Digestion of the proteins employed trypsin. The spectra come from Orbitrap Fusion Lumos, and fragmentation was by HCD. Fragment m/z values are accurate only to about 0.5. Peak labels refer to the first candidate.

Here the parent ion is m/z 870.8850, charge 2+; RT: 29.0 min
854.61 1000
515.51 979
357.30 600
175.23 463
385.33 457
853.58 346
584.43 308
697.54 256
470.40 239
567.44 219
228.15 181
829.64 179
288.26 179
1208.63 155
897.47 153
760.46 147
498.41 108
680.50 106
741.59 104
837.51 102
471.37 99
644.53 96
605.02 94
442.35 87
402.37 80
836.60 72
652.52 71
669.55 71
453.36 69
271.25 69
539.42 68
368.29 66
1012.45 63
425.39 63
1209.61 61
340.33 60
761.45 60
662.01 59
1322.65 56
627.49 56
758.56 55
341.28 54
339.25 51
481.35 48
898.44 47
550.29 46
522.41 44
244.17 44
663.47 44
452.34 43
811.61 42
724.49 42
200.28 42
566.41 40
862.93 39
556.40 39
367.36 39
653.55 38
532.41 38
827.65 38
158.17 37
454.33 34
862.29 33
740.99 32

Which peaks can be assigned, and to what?
158.17 is y1-NH3; 175.23 is y1; 288.26 is b3; 532.41 is y6; 556.40 is y11^2; 605.02 is y12^2; 662.01 is y13^2; 663.47 is y7; 760.46 is y8; 761.45 is y8 M+1; 897.47 is y9; 898.44 is y9 M+1; 1012.45 is y10; 1208.63 is y12; 1209.61 is b11; 1322.65 is y13

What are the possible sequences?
{"GMVMNPVDHPMGGGEGR": 0.99}

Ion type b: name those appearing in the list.
b3 and b11.